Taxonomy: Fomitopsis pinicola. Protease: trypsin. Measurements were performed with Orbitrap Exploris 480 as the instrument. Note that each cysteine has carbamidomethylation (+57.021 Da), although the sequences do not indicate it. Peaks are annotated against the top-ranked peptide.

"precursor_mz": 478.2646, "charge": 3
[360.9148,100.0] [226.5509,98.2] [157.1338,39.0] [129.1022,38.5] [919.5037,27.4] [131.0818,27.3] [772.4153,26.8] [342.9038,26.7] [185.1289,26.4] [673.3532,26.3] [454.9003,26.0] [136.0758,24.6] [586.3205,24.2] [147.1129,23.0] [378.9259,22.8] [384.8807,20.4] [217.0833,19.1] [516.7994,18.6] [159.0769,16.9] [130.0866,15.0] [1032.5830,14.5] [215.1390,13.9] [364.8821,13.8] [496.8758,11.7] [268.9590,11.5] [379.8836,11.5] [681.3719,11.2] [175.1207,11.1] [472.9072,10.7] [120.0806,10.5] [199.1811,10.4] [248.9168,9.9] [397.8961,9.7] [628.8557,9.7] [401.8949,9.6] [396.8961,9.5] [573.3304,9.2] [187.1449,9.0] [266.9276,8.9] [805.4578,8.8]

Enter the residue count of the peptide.
It contains 12 residues.

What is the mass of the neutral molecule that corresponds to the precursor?
By the relation M = (m/z − 1.00728) × 3, M is 1431.772 Da.

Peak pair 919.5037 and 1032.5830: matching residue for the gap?
A difference of 113.0793 is observed; it matches leucine or isoleucine (L/I), residue mass 113.0841.

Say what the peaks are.
147.1129 [y1], 805.4578 [y6], 919.5037 [y7], 1032.5830 [y8], 516.7994 [y8^2], 573.3304 [y9^2], 681.3719 [y11^2], 159.0769 [b2], 129.1022 [y1-18], 130.0866 [y1-17], 628.8557 [y10-18^2], 131.0818 [a2]

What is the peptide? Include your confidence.
ASELLNTDKWKK [very high, 99%]

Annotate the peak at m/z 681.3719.
The m/z 681.3719 peak is y11^2, meaning the last 11 residues (SELLNTDKWKK), charge 2+.